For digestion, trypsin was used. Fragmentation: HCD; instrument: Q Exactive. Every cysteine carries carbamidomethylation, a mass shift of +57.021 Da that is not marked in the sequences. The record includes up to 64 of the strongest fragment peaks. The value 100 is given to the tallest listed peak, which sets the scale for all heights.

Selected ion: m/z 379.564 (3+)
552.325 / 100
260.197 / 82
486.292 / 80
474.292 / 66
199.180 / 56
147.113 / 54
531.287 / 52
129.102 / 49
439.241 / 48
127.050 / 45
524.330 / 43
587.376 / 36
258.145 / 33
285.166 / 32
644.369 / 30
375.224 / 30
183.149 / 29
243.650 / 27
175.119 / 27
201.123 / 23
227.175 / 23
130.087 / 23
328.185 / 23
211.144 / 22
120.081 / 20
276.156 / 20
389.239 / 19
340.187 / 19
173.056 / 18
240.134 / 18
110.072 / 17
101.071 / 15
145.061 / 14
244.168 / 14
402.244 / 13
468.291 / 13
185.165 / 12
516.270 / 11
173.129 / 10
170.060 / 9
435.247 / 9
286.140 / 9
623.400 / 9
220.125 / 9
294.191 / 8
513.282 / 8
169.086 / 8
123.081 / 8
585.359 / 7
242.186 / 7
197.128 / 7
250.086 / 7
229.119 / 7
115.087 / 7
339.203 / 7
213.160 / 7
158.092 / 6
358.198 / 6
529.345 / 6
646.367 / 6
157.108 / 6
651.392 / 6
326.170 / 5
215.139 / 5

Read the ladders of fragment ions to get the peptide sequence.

The precursor is at m/z 379.564, its charge is 3+, and its neutral mass is 1135.670 Da.

Starting from water plus a proton (19.018), the y series reads from the C-terminus:
y1 147.113: +128.095 = K
y2 276.156: +129.043 = E
y3 389.239: +113.083 = L/I
y4 486.292: +97.053 = P
y5 585.359: +99.067 = V
Step from the last y ion to MH+: 551.32 = a gap, not read here

Start at 1.007 (a proton) and follow the b series from the N-terminus:
b2 285.166: +284.159 = possibly Q + R (order not shown)
b4 439.241: +154.075 = possibly G + P (order not shown)
b5 552.325: +113.084 = L/I
b6 651.392: +99.067 = V

The steps fix [284.159 Da][154.075 Da]LVPLEK, where a mass stands for residues that they leave open. L = Leu or Ile.

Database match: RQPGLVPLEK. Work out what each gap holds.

RQ weighs 284.160, for the gap of 284.159.
PG weighs 154.074, for the gap of 154.075.
Peptide mass: 1135.671 Da (calculated).

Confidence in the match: firm, 99%
Peak identities: y1 = 147.11, y2 = 276.16, y3 = 389.24, y4 = 486.29, y4++ = 243.65, y5 = 585.36, b2 = 285.17, b4 = 439.24, b4++ = 220.13, b5 = 552.33, b6 = 651.39, y1-H2O = 129.10, y1-NH3 = 130.09, y2-H2O = 258.15, a5 = 524.33, a6 = 623.40, internal PLE = 340.19, immonium Q = 101.07